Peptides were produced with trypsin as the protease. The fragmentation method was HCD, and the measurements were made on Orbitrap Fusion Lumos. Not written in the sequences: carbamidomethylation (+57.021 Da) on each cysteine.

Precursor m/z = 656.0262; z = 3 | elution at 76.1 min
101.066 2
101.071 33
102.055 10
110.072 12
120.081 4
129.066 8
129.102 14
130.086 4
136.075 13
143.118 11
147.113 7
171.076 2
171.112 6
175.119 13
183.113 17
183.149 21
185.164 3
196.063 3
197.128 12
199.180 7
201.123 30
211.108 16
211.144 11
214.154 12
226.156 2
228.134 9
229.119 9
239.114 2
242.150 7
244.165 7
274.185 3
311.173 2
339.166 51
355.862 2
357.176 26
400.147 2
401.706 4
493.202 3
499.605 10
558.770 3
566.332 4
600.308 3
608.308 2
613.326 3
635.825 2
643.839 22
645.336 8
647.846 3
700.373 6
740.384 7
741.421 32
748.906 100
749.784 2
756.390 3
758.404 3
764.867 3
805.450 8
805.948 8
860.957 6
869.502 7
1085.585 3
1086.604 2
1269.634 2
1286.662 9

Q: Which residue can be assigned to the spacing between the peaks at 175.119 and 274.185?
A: They sit 99.066 apart, and that matches valine (V) (residue mass 99.068).

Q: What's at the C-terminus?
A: That is arginine (R).

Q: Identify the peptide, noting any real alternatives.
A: EVQIPISNSEKPQELVR (0.99)

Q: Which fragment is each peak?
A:
m/z 748.906: y13(2+)
m/z 339.166: b3-H2O
m/z 101.071: immonium Q
m/z 741.421: y6
m/z 201.123: a2
m/z 357.176: b3
m/z 643.839: y11(2+)
m/z 183.149: int IP-CO
m/z 211.108: b2-H2O
m/z 175.119: y1
m/z 214.154: int QI-CO
m/z 211.144: int IP
m/z 102.055: a1
m/z 1286.662: y11
m/z 228.134: int VQ
m/z 229.119: b2
m/z 805.948: y14(2+) 13C
m/z 805.450: y14(2+)
m/z 740.384: y13-NH3(2+)
m/z 242.150: int QI
m/z 700.373: y12(2+)
m/z 860.957: y15-NH3(2+)
m/z 613.326: b11(2+)
m/z 1085.585: y9
m/z 274.185: y2
m/z 1269.634: y11-NH3
m/z 226.156: int KP

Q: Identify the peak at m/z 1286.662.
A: The identity of the m/z 1286.662 peak is y11: the last 11 residues (SNSEKPQELVR), charge 1+.

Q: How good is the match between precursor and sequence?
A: The theoretical value, m/z 656.0250, yields a relative error of +1.9 ppm.